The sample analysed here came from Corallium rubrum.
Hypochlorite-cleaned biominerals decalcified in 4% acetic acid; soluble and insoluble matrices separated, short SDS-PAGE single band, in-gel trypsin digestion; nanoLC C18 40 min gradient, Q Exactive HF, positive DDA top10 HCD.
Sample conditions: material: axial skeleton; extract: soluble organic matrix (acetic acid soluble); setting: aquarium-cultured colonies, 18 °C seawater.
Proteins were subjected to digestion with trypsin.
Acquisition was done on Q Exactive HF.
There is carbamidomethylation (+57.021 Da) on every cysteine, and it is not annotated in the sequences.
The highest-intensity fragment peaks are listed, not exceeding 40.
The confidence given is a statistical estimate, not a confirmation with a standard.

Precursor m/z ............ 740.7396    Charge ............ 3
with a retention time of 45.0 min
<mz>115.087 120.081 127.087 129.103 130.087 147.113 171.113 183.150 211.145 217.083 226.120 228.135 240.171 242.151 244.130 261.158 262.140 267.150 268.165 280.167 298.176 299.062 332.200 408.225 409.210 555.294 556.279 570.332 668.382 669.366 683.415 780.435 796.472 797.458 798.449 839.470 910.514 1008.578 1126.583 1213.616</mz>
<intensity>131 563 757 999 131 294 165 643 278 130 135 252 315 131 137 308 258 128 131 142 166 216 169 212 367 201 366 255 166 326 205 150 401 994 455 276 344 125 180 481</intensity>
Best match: KVGQ(+0.98)GVINPLSSEAVALFFN(+0.98)K
Estimated confidence: leaning, 80%
Other contenders: anything else, doubtful, 20%
Neutral mass: 2219.197 Da
Annotated peaks:
120.081	immonium F
129.103	y1-H2O
130.087	y1-NH3
147.113	y1
171.113	int AV
211.145	b2-NH3
217.083	int SE
228.135	int IN
242.151	int AVA
244.130	y2-H2O
262.140	y2
268.165	b3-NH3
280.167	int PLS-H2O
298.176	int PLS
332.200	int ALF
409.210	y3
556.279	y4
570.332	b6
669.366	y5
683.415	b7
780.435	b8-NH3
797.458	b8
839.470	y7
910.514	y8
1126.583	y10
1213.616	y11